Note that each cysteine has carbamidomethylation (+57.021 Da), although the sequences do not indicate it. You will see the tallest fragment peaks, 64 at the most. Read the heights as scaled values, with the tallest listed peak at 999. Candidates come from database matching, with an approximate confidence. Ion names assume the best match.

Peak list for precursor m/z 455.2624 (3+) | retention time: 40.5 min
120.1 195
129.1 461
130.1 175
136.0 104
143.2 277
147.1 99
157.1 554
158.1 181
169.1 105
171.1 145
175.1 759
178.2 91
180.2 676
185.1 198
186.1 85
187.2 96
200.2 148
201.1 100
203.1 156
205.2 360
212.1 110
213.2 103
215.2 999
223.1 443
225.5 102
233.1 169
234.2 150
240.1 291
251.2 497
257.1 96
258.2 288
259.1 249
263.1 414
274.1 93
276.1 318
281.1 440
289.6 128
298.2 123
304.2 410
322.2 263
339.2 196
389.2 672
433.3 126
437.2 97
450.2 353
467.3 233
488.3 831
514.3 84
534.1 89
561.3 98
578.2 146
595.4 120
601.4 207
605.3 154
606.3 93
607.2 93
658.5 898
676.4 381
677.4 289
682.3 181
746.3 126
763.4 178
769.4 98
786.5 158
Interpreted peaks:
m/z 175.1: y1 +R
m/z 276.1: y2 +T
m/z 389.2: y3 +I
m/z 488.3: y4 +V
m/z 601.4: y5 +L
m/z 658.5: y6 +G
m/z 786.5: y7 +Q
m/z 251.2: b2 +HI
m/z 322.2: b3 +A
m/z 450.2: b4 +Q
m/z 578.2: b5 +Q
m/z 289.6: b5++
m/z 763.4: b7 +QG
m/z 595.4: b11++
m/z 157.1: y1-H2O
m/z 258.2: y2-H2O
m/z 233.1: b2-H2O
m/z 304.2: b3-H2O
m/z 561.3: b5-NH3
m/z 223.1: a2
Top hit: HIAQQQGLVITR
Chance of being right: 0.99
Molecular formula: C59H102N20O17 | Intensity explained: 45% | Cleavages seen: 10 of 11 | Source protein: peptidylprolyl isomerase (AB1Y20_015325, A0AB34K159) | Protein's organism: Prymnesium parvum | Precursor neutral mass: 1362.765 Da | Order not shown by the fragments: H1-I2

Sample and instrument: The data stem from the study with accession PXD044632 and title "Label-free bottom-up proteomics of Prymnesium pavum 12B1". The sample analysed here came from Prymnesium parvum. Experimental condition: strain: 12B1; material: lyophilized cell pellet; extract: tryptic peptides (urea/SDS lysate). Proteins were proteolysed with trypsin. For these measurements the instrument was Orbitrap Fusion and fragmentation was done by HCD. Fragment tolerance: 0.5 m/z.